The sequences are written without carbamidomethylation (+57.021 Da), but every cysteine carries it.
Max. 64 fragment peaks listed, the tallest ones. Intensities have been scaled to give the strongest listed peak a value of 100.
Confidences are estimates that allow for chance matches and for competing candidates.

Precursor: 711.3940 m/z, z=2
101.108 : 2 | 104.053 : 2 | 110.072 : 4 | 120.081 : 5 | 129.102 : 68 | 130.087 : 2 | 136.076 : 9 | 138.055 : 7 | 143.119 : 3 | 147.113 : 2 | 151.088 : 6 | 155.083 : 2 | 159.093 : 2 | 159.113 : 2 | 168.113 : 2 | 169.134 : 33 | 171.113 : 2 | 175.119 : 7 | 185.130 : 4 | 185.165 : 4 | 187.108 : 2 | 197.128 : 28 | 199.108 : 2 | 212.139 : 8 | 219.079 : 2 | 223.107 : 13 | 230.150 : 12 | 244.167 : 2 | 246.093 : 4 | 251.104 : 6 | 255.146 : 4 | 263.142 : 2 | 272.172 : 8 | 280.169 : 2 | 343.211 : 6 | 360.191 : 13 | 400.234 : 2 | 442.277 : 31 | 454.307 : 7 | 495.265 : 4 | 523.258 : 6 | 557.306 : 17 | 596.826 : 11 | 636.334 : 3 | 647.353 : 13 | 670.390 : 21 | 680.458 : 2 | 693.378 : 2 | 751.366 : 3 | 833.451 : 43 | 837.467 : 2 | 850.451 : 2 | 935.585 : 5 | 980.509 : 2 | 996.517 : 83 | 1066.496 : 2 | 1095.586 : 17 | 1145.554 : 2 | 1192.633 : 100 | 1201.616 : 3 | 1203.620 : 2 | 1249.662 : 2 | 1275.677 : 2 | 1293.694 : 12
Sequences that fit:
  KTPVYYIDVAPR (99%)
Mods: none | Molecular formula: C67H104N16O18 | Calculated monoisotopic mass: 1420.7715 Da | Precursor error: +1.4 ppm | Measured neutral mass: 1420.773 Da
Assignments:
101.108 : 2 (a1) | 104.053 : 2 (?) | 110.072 : 4 (?) | 120.081 : 5 (?) | 129.102 : 68 (?) | 130.087 : 2 (?) | 136.076 : 9 (immonium Y) | 138.055 : 7 (?) | 143.119 : 3 (internal VA-CO) | 147.113 : 2 (?) | 151.088 : 6 (?) | 155.083 : 2 (?) | 159.093 : 2 (?) | 159.113 : 2 (?) | 168.113 : 2 (?) | 169.134 : 33 (internal PV-CO) | 171.113 : 2 (internal VA) | 175.119 : 7 (y1) | 185.130 : 4 (?) | 185.165 : 4 (?) | 187.108 : 2 (?) | 197.128 : 28 (internal PV) | 199.108 : 2 (internal TP) | 212.139 : 8 (b2-H2O) | 219.079 : 2 (?) | 223.107 : 13 (?) | 230.150 : 12 (b2) | 244.167 : 2 (?) | 246.093 : 4 (?) | 251.104 : 6 (?) | 255.146 : 4 (y2-NH3) | 263.142 : 2 (internal VY) | 272.172 : 8 (y2) | 280.169 : 2 (?) | 343.211 : 6 (y3) | 360.191 : 13 (internal PVY) | 400.234 : 2 (?) | 442.277 : 31 (y4) | 454.307 : 7 (?) | 495.265 : 4 (?) | 523.258 : 6 (internal PVYY) | 557.306 : 17 (y5) | 596.826 : 11 (y10++) | 636.334 : 3 (?) | 647.353 : 13 (y11++) | 670.390 : 21 (y6) | 680.458 : 2 (?) | 693.378 : 2 (?) | 751.366 : 3 (internal PVYYID) | 833.451 : 43 (y7) | 837.467 : 2 (?) | 850.451 : 2 (?) | 935.585 : 5 (?) | 980.509 : 2 (b8) | 996.517 : 83 (y8) | 1066.496 : 2 (?) | 1095.586 : 17 (y9) | 1145.554 : 2 (?) | 1192.633 : 100 (y10) | 1201.616 : 3 (?) | 1203.620 : 2 (?) | 1249.662 : 2 (?) | 1275.677 : 2 (y11-H2O) | 1293.694 : 12 (y11)

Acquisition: Derived from Sordaria macrospora. Recorded for this sample: strain: R19027 (wild type); genotype: wild type; genome: PRJNA391581; material: mycelium; time: 7 days; medium: BMM liquid medium; method: trypsin digestion, pH 8. The proteins underwent trypsin digestion.